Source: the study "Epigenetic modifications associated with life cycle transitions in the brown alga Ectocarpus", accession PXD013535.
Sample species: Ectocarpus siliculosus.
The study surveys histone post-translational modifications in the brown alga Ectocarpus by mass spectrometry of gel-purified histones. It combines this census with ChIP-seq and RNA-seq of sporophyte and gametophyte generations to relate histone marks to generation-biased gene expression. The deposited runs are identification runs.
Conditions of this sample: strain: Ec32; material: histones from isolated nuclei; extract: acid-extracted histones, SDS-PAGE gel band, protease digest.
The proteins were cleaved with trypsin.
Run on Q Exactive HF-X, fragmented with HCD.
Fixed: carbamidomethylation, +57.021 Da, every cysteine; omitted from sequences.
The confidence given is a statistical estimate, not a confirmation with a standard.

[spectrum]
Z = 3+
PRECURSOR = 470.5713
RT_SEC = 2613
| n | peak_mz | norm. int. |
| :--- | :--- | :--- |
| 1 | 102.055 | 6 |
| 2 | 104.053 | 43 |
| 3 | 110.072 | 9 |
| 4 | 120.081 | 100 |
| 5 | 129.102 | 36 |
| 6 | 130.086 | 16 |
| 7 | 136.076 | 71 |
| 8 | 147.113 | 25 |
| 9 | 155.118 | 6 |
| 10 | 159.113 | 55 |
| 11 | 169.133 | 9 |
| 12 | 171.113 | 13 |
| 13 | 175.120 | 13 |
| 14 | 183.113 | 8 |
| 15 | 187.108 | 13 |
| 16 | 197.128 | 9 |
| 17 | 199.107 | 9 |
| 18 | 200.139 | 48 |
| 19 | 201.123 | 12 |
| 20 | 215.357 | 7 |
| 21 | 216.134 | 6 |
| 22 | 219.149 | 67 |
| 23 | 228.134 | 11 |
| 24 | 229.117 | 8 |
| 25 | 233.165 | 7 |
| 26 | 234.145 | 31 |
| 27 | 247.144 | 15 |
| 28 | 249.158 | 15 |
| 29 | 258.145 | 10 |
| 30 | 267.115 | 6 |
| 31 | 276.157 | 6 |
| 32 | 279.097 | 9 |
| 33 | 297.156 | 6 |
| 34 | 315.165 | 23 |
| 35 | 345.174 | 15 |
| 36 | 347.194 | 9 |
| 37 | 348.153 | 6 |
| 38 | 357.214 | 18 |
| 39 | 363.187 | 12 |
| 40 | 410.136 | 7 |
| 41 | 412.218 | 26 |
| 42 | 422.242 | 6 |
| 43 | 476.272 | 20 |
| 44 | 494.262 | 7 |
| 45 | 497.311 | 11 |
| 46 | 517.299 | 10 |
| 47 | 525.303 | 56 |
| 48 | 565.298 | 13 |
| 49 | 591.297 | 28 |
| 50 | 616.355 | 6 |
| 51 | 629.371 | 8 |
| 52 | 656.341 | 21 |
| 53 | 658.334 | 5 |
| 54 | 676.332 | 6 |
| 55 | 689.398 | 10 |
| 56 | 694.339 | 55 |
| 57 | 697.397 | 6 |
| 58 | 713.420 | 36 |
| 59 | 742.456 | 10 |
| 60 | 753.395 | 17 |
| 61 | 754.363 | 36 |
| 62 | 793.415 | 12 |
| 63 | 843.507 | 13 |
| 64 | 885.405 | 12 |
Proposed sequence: KGEPIMYDIESK
Confidence: almost certain
PTMs: none; Formula: C62H100N14O21S; Theoretical neutral mass: 1408.6908 Da; Error: +0.9 ppm; Matched intensity: 41%; Backbone bonds with an ion: 9 of 11; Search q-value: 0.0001; Source protein: Serine hydroxymethyltransferase (SHMT2, D8LUA3); Organism: Ectocarpus siliculosus; Measured neutral mass: 1408.692 Da; Order not fixed by the main ion series: K1-E3
Peak annotations: E immonium at 102.06; M immonium at 104.05; y1-H2O at 129.10; y1-NH3 at 130.09; Y immonium at 136.08; y1 at 147.11; y2-H2O at 216.13; y2 at 234.15; b3-H2O at 297.16; b3 at 315.17; y3-H2O at 345.17; y3 at 363.19; internal MYD at 410.14; b4 at 412.22; y4 at 476.27; a5 at 497.31; b5 at 525.30; y5 at 591.30; b6 at 656.34; y6 at 754.36; y7 at 885.41
Looks chimeric with: FVEAFAEK, 2+, precursor 470.74. Ions: b2 at 247.14; y2 at 276.16; y3 at 347.19; y4 at 494.26; y5 at 565.30; y6 at 694.34